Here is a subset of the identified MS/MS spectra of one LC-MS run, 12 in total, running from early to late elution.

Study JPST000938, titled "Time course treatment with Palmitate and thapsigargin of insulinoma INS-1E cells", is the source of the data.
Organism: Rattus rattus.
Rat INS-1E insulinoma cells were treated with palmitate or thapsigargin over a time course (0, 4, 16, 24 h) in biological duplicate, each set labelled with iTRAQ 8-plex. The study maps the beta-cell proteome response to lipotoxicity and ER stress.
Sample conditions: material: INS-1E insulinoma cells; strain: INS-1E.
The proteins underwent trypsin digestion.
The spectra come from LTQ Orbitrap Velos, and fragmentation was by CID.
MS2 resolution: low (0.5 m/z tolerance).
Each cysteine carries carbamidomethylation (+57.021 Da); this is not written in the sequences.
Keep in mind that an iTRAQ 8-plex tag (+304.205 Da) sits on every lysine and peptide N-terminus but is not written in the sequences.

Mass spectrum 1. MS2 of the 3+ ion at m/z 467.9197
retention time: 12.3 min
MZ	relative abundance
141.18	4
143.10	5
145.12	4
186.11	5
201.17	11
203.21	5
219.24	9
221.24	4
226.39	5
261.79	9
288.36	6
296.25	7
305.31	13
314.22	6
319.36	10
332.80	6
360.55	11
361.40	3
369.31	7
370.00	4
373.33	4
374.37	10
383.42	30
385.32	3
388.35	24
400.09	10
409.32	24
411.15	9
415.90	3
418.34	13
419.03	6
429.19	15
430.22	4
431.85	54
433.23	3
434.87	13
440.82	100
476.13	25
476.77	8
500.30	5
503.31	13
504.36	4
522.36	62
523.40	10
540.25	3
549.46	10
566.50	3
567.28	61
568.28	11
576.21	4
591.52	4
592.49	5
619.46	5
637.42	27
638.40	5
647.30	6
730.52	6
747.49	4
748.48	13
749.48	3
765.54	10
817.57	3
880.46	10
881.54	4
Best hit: M[Oxidation]DPTDAK
Certainty: 99%
Order not fixed by the main ion series: M1-D2, A6-K7
Marked peaks:
y(2) 522.36
y(2)(2+) 261.79
y(3) 637.42
y(3)(2+) 319.36
y(4)(2+) 370.00
y(5)(2+) 418.34
b(2) 567.28
b(4) 765.54
b(4)(2+) 383.42
b(5) 880.46
b(5)(2+) 440.82
y(3)-18 619.46
y(5)-18(2+) 409.32
b(4)-18(2+) 374.37
b(5)-18(2+) 431.85
y(6)(2+) or b(6)(2+) 476.13
y(2) M+1 523.40
b(2) M+1 568.28
y(3) M+1 638.40
b(5) M+1 881.54

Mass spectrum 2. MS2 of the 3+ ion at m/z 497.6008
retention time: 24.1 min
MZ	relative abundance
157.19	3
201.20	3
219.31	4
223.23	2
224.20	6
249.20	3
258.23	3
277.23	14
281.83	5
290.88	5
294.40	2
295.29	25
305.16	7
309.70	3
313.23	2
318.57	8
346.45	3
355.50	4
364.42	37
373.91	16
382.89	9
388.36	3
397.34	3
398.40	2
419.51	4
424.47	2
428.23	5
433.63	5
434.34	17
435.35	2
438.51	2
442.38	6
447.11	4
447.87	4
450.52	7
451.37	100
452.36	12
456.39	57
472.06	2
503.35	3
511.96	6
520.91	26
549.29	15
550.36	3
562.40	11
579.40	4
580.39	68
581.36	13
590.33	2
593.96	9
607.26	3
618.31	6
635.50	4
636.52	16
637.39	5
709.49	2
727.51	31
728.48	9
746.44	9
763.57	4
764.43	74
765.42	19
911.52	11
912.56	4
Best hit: EDSQFEK
Certainty: 99%
Order not fixed by the main ion series: none
Marked peaks:
y(1) 451.37
y(2) 580.39
y(3) 727.51
y(3)(2+) 364.42
b(1) 434.34
b(2) 549.29
b(3) 636.52
b(4) 764.43
b(4)(2+) 382.89
b(5) 911.52
b(5)(2+) 456.39
b(6)(2+) 520.91
y(2)-18 562.40
y(3)-18 709.49
b(4)-18 746.44
b(4)-18(2+) 373.91
b(1) M+1 435.35
y(1) M+1 452.36
b(2) M+1 550.36
y(2) M+1 581.36
b(3) M+1 637.39
y(3) M+1 728.48
b(4) M+1 765.42
b(5) M+1 912.56

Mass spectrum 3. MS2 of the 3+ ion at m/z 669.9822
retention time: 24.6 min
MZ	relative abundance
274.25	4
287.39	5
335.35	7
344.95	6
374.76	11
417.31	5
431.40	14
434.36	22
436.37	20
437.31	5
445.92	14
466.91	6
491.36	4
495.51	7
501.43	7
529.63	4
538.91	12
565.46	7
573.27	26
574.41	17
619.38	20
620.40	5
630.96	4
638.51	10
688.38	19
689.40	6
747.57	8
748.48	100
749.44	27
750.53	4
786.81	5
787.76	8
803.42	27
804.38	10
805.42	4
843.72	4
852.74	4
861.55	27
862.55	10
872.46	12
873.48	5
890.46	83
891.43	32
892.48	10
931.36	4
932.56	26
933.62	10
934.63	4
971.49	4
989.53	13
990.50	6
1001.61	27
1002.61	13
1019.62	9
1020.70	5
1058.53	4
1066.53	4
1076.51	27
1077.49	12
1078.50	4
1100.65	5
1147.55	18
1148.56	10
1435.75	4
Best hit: EGQEIASVSDDHTCR
Certainty: 99%
Order not fixed by the main ion series: C14-R15
Marked peaks:
y(2) 335.35
y(3) 436.37
y(4) 573.27
y(4)(2+) 287.39
y(5) 688.38
y(5)(2+) 344.95
y(6) 803.42
y(7) 890.46
y(7)(2+) 445.92
y(8) 989.53
y(8)(2+) 495.51
y(9) 1076.51
y(9)(2+) 538.91
y(10) 1147.55
y(11)(2+) 630.96
b(1) 434.36
b(2) 491.36
b(3) 619.38
b(4) 748.48
b(4)(2+) 374.76
b(5) 861.55
b(5)(2+) 431.40
b(6) 932.56
b(7) 1019.62
b(11) 1435.75
y(7)-18 872.46
y(8)-18 971.49
y(9)-18 1058.53
y(10)-18(2+) 565.46
b(7)-18 1001.61
b(7)-18(2+) 501.43
b(8)-18 1100.65
y(3) M+1 437.31
b(3) M+1 620.40
y(5) M+1 689.40
b(4) M+1 749.44
y(6) M+1 804.38
b(5) M+1 862.55
y(7)-18 M+1 873.48
y(7) M+1 891.43
b(6) M+1 933.62
y(8) M+1 990.50
b(7)-18 M+1 1002.61
b(7) M+1 1020.70
y(9) M+1 1077.49
y(10) M+1 1148.56

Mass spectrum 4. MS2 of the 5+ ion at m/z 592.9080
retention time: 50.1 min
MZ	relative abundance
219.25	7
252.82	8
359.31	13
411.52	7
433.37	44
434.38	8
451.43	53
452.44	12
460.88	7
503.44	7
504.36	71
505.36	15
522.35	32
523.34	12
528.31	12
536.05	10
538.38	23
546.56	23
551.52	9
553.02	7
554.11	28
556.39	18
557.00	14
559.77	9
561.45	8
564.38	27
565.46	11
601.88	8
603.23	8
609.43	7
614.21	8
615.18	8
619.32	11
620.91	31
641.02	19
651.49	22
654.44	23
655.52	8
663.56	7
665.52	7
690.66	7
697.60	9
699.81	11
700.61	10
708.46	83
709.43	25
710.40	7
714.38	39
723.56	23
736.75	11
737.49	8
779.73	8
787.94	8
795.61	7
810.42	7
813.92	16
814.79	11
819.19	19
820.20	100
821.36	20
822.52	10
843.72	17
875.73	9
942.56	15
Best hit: QAPYDNLNDKDQELGEYLAR
Certainty: 90%
Order not fixed by the main ion series: P3-L7, N8-E13, L18-R20
Marked peaks:
y(3) 359.31
y(4) 522.35
y(5) 651.49
y(6) 708.46
y(7)(2+) 411.52
y(13)(3+) 619.32
y(18)(3+) 820.20
b(1) 433.37
b(2) 504.36
b(10)-18(2+) 875.73
b(1) M+1 434.38
y(4) M+1 523.34
y(6) M+1 709.43

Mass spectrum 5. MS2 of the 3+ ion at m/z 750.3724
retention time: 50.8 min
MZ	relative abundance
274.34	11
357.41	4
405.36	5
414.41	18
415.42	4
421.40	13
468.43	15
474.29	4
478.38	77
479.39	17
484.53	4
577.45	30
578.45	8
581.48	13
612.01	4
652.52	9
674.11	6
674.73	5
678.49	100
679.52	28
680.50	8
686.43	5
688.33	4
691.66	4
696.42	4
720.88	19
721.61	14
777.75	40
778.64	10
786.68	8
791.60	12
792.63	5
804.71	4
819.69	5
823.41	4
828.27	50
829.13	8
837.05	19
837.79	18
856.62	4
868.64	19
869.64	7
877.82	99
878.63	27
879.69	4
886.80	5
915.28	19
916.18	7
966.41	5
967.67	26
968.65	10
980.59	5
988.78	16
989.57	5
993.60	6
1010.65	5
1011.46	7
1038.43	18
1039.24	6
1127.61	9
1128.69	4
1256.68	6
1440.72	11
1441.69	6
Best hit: YIASEVCEDSITVGM[Oxidation]VR
Certainty: 99%
Order not fixed by the main ion series: S4-E5
Marked peaks:
y(2) 274.34
y(3) 421.40
y(4) 478.38
y(5) 577.45
y(6) 678.49
y(7) 791.60
y(9) 993.60
y(12)(2+) 691.66
b(1) 468.43
b(2) 581.48
b(3) 652.52
b(5) 868.64
b(6) 967.67
b(7) 1127.61
b(8) 1256.68
b(9)(2+) 686.43
b(11)(2+) 786.68
b(12)(2+) 837.05
b(13)(2+) 886.80
b(14)(2+) 915.28
b(15)(2+) 988.78
b(16)(2+) 1038.43
b(10)-18 1440.72
b(10)-18(2+) 720.88
b(11)-18(2+) 777.75
b(12)-18(2+) 828.27
b(13)-18(2+) 877.82
y(4) M+1 479.39
y(5) M+1 578.45
y(6) M+1 679.52
y(7) M+1 792.63
b(5) M+1 869.64
b(6) M+1 968.65
b(7) M+1 1128.69
b(10)-18 M+1 1441.69

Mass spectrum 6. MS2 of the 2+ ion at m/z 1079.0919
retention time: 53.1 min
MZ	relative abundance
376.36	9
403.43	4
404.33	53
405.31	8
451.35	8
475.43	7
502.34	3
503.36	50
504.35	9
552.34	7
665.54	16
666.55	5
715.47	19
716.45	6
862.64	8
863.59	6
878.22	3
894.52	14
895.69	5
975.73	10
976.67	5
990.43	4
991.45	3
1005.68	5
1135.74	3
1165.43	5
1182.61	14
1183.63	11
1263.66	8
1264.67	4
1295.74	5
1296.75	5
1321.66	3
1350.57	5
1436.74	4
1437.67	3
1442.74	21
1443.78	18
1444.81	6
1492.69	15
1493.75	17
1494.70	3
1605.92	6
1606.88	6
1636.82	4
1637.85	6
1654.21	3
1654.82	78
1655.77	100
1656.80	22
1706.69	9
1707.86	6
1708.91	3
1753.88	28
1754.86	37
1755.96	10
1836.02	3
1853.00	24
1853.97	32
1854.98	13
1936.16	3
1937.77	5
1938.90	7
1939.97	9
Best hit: VVPDFICQGGDITK
Certainty: 99%
Order not fixed by the main ion series: P3-D4, G9-D11
Marked peaks:
y(1) 451.35
y(2) 552.34
y(3) 665.54
y(6) 894.52
y(8) 1182.61
y(9) 1295.74
y(10) 1442.74
y(12) 1654.82
y(13) 1753.88
b(1) 404.33
b(2) 503.36
b(4) 715.47
b(5) 862.64
b(6) 975.73
b(7) 1135.74
b(8) 1263.66
b(11) 1492.69
b(12) 1605.92
y(7)-17 1005.68
y(12)-18 1636.82
y(12)-17 1637.85
a(1) 376.36
a(2) 475.43
b(1) M+1 405.31
b(2) M+1 504.35
y(3) M+1 666.55
b(4) M+1 716.45
y(6) M+1 895.69
b(6) M+1 976.67
y(8) M+1 1183.63
b(8) M+1 1264.67
y(10) M+1 1443.78
b(11) M+1 1493.75
b(12) M+1 1606.88
y(12) M+1 1655.77
y(13) M+1 1754.86

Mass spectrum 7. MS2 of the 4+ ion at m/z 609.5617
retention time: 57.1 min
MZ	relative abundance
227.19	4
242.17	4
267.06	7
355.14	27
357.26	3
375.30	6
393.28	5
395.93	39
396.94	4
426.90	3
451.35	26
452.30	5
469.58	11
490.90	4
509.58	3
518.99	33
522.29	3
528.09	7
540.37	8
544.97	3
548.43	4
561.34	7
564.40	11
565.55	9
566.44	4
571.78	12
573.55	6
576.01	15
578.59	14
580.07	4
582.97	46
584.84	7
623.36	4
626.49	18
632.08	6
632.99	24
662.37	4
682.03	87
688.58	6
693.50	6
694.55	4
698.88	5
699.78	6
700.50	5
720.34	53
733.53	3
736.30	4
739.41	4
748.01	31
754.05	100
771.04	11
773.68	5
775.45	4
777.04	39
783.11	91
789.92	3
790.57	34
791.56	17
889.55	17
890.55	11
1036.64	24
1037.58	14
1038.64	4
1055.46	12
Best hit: YRVEQVGDM[Oxidation]IDRLFDTSA
Certainty: 95%
Order not fixed by the main ion series: Y1-Q5, V6-D8, I10-L13
Marked peaks:
y(4) 393.28
y(9)(2+) 518.99
b(5)(2+) 490.90
b(8)(2+) 626.49
b(13)(3+) 632.99
b(14)(3+) 682.03
b(15)(3+) 720.34
b(16)(3+) 754.05
b(17)(3+) 783.11
y(5)-18 522.29

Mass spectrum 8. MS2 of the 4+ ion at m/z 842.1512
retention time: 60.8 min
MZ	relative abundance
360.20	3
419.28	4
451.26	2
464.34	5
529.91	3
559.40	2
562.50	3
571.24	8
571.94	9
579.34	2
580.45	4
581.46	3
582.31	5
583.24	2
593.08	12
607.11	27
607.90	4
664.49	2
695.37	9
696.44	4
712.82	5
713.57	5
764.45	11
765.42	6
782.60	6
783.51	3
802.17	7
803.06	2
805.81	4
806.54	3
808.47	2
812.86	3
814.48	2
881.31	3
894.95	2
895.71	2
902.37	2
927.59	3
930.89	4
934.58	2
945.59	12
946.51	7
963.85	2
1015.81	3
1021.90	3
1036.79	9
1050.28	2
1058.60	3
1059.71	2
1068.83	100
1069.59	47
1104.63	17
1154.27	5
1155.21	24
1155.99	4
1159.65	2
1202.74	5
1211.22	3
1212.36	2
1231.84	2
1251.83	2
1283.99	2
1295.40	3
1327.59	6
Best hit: NYLSYLTAPDYSAFETDIM[Oxidation]RNEFER
Certainty: 99%
Order not fixed by the main ion series: P9-E22, F23-R25
Marked peaks:
y(3) 451.26
y(17)(2+) 1068.83
y(20)(2+) 1211.22
b(1) 419.28
b(2) 582.31
b(3) 695.37
b(4) 782.60
b(5) 945.59
b(6) 1058.60
b(7) 1159.65
b(4)-18 764.45
b(2) M+1 583.24
b(3) M+1 696.44
b(4) M+1 783.51
b(5) M+1 946.51
b(6) M+1 1059.71

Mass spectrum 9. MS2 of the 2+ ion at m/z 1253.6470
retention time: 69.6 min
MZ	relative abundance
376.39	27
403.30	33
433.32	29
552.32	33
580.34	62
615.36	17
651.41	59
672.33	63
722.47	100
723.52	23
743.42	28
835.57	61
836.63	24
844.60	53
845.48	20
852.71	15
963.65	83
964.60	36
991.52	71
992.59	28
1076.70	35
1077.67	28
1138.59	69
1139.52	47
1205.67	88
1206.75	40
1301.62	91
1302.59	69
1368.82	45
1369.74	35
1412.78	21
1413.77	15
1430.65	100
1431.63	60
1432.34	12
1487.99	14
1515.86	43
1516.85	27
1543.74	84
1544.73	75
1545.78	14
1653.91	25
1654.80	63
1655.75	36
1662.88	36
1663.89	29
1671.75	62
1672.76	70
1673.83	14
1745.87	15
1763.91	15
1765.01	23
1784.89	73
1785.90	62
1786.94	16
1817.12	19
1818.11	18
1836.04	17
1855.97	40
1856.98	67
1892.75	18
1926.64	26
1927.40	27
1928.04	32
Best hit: AGFAALQLEYFFTAGPDEVR
Certainty: 99%
Order not fixed by the main ion series: P16-D17, E18-R20
Marked peaks:
y(3) 403.30
y(5) 615.36
y(6) 672.33
y(7) 743.42
y(8) 844.60
y(9) 991.52
y(10) 1138.59
y(11) 1301.62
y(12) 1430.65
y(13) 1543.74
y(14) 1671.75
y(15) 1784.89
y(16) 1855.97
b(1) 376.39
b(2) 433.32
b(3) 580.34
b(4) 651.41
b(5) 722.47
b(6) 835.57
b(7) 963.65
b(8) 1076.70
b(9) 1205.67
b(10) 1368.82
b(11) 1515.86
b(12) 1662.88
b(13) 1763.91
y(14)-18 1653.91
b(13)-18 1745.87
b(14)-18 1817.12
a(3) 552.32
b(5) M+1 723.52
y(8) M+1 845.48
b(7) M+1 964.60
y(9) M+1 992.59
b(8) M+1 1077.67
y(10) M+1 1139.52
b(9) M+1 1206.75
y(11) M+1 1302.59
b(10) M+1 1369.74
y(12) M+1 1431.63
b(11) M+1 1516.85
y(13) M+1 1544.73
b(12) M+1 1663.89
y(14) M+1 1672.76
y(15) M+1 1785.90
b(14)-18 M+1 1818.11

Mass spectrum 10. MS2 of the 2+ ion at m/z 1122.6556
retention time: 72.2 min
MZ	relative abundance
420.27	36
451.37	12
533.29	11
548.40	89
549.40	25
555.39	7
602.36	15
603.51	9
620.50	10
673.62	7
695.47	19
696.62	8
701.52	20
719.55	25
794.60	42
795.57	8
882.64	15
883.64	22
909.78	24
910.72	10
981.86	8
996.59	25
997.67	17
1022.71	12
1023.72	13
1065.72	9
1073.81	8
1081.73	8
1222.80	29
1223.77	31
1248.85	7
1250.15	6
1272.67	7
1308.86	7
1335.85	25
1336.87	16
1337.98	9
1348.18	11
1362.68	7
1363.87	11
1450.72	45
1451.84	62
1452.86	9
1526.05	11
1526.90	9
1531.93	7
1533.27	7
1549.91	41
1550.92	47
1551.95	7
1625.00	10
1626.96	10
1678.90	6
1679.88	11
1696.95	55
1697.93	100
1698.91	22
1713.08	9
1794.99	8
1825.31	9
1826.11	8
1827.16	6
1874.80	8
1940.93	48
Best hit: DLSVYNLLLDVFPK
Certainty: 99%
Order not fixed by the main ion series: none
Marked peaks:
y(1) 451.37
y(2) 548.40
y(3) 695.47
y(4) 794.60
y(5) 909.78
y(6) 1022.71
y(8) 1248.85
y(10) 1526.05
y(11) 1625.00
y(13) 1825.31
b(1) 420.27
b(2) 533.29
b(3) 620.50
b(4) 719.55
b(5) 882.64
b(6) 996.59
b(8) 1222.80
b(9) 1335.85
b(10) 1450.72
b(11) 1549.91
b(12) 1696.95
b(3)-18 602.36
b(4)-18 701.52
b(11)-18 1531.93
b(12)-18 1678.90
b(12)-17 1679.88
y(2) M+1 549.40
y(3) M+1 696.62
y(4) M+1 795.57
y(5) M+1 910.72
b(6) M+1 997.67
b(9) M+1 1336.87
y(10) M+1 1526.90
b(11) M+1 1550.92

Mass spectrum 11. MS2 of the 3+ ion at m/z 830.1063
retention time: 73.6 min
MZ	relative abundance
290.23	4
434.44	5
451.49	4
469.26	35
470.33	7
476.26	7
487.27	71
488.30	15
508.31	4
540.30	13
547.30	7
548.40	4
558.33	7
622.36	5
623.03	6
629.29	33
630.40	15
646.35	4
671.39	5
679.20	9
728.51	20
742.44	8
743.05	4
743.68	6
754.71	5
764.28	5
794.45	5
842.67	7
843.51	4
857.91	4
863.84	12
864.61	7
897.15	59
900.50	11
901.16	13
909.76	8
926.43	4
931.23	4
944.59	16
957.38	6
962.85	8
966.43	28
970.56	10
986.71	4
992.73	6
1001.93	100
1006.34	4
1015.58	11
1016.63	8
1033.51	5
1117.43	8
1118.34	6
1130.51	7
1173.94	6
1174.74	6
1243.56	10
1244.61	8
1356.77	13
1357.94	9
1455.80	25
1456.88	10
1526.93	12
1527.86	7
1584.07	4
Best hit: YADTLFDILVAGSM[Oxidation]LAPGGTR
Certainty: 99%
Order not fixed by the main ion series: Y1-F6, G12-M14, P17-R21
Marked peaks:
y(5) 487.27
y(6) 558.33
y(7) 671.39
y(11) 1033.51
b(6) 1015.58
b(7) 1130.51
b(8) 1243.56
b(9) 1356.77
b(10) 1455.80
b(11) 1526.93
b(14)(2+) 909.76
b(16)(2+) 1001.93
y(5)-18 469.26
y(6)-18 540.30
b(14)-18(2+) 900.50
b(16)-18(2+) 992.73
b(10)(2+) or y(15)-18(2+) 728.51
b(15)(2+) or y(19)-18(2+) 966.43
y(5) M+1 488.30
b(6) M+1 1016.63
b(8) M+1 1244.61
b(9) M+1 1357.94
b(10) M+1 1456.88
b(11) M+1 1527.86

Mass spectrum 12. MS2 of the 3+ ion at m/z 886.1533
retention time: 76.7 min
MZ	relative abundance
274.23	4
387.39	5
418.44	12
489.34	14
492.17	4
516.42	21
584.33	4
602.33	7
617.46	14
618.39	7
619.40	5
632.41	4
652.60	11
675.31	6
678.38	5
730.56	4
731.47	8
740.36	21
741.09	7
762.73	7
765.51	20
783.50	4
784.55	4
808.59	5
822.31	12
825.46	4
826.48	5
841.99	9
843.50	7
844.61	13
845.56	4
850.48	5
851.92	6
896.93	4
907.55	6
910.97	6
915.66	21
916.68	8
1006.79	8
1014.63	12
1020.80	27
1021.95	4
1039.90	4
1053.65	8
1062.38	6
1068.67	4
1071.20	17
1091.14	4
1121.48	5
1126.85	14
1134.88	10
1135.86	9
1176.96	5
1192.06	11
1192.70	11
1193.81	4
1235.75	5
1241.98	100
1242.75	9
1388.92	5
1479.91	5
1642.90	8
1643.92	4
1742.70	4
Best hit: LAYLLQQTDEYVANLTELVR
Certainty: 99%
Order not fixed by the main ion series: L5-Q6, D9-E10
Marked peaks:
y(2) 274.23
y(3) 387.39
y(4) 516.42
y(5) 617.46
y(6) 730.56
y(7) 844.61
y(8) 915.66
y(9) 1014.63
b(1) 418.44
b(2) 489.34
b(3) 652.60
b(4) 765.51
b(6) 1006.79
b(7) 1134.88
b(8) 1235.75
b(10) 1479.91
b(10)(2+) 740.36
b(11) 1642.90
b(11)(2+) 822.31
b(15)(2+) 1020.80
b(16)(2+) 1071.20
b(18)(2+) 1192.06
b(19)(2+) 1241.98
b(10)-18(2+) 731.47
b(16)-18(2+) 1062.38
b(17)-18(2+) 1126.85
y(5) M+1 618.39
y(7) M+1 845.56
y(8) M+1 916.68
b(11) M+1 1643.92